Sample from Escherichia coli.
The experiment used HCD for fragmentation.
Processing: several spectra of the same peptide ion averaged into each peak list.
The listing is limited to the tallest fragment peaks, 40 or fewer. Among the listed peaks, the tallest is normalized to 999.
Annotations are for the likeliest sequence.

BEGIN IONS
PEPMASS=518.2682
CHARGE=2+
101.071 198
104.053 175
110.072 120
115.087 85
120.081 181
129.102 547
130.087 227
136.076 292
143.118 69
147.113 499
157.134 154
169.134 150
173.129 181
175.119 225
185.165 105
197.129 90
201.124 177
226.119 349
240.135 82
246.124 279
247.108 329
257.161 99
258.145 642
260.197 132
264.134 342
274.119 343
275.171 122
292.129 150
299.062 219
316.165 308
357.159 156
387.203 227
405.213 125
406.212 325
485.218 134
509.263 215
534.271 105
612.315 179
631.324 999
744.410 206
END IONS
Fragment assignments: y5 at 631.32; y2-NH3 at 258.15; y1-H2O at 129.10; y1 at 147.11; internal-PQ at 226.12; b2-H2O at 274.12; a2 at 264.13; y3 at 406.21; y5^2 at 316.17; Imm-Y at 136.08; y1-NH3 at 130.09; b3-H2O at 387.20; precursor-H2O^2 at 509.26; y6 at 744.41; a1 at 101.07; b5-H2O at 612.32; Imm-M at 104.05; internal-PQM at 357.16; b2 at 292.13; internal-PQMQ at 485.22; b3 at 405.21; y2 at 275.17; y4 at 534.27; y2-H2O at 257.16
Leading candidate: QYLPQMQK, very strong
Modifications: none
Chemical formula: C46H74N12O13S
Explained intensity: 73%
Bond coverage: 6 of 7
Protein: Periplasmic trehalase (treA, P13482)
Order not shown by the fragments: Q1-Y2